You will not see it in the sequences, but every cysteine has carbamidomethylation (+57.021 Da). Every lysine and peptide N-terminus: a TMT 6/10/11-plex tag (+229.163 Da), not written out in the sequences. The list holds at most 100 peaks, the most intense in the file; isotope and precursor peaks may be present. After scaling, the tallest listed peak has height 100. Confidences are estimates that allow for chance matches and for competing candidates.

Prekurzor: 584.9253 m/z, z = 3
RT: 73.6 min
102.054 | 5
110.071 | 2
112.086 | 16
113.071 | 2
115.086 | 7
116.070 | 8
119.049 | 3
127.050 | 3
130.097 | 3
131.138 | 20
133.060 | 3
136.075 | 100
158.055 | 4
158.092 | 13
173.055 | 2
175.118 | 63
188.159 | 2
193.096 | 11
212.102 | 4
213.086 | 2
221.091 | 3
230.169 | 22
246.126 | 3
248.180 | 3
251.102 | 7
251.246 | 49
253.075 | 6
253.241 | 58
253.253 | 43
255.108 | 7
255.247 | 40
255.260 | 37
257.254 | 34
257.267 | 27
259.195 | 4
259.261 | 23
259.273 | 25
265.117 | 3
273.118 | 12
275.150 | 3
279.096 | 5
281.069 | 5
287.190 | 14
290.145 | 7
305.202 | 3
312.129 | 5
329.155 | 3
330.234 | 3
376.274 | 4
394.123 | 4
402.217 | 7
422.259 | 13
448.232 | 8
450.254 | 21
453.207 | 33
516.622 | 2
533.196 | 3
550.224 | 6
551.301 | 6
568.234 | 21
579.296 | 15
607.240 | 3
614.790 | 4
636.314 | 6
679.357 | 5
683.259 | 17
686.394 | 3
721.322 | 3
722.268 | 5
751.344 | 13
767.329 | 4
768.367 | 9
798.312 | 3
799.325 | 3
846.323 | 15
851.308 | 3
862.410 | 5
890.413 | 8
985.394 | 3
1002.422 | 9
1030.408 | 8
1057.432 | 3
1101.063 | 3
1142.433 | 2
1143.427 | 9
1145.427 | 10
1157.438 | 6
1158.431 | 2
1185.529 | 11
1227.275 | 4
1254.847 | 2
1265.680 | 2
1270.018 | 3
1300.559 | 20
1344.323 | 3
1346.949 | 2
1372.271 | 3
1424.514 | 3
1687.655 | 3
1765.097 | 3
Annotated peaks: y(1) at 175.118 | y(2) at 290.145 | y(3) at 453.207 | y(4) at 568.234 | y(5) at 683.259 | y(6) at 846.323 | y(7) at 1002.422 | b(1) at 287.190 | b(2) at 450.254 | b(3) at 579.296 | b(4) at 636.314 | b(5) at 751.344 | b(8) at 1185.529 | b(9) at 1300.559 | y(1)-NH3 at 158.092 | y(2)-NH3 at 273.118 | y(4)-H2O at 550.224 | y(7)-NH3 at 985.394 | y(9)-NH3 at 1157.438 | b(6)-NH3 at 890.413 | a(1) at 259.195 | a(2) at 422.259 | a(3) at 551.301 | int(GD) at 173.055 | int(YD-CO) at 251.102 | int(YD) at 279.096 | int(GDR) at 329.155 | int(YDD) at 394.123 | immonium E at 102.054 | immonium R-NH3 at 112.086 | immonium Y at 136.075 | intact tag at 230.169 | tag reporter at 131.138 | y(9)-NH3 M+1 at 1158.431
Proposed peptide: GYEGDRYDDYDR
Estimated probability: 99%
Close rivals: nothing close
Formula: C72[13C]4H106N19[15N]O28; Precursor mass error: -2.8 ppm; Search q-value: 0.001

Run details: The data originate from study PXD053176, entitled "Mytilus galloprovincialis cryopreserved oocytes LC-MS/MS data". The sample comes from Mytilus galloprovincialis. Recorded for this sample: material: oocytes; multiplexed conditions: seawater control, DMSO 1.5 M, ethylene glycol 1.5 M, each cryoprotectant with flash freezing or monitored slow freezing; fraction: 1. The enzyme used for digestion was trypsin. These spectra were measured on LTQ Orbitrap Elite.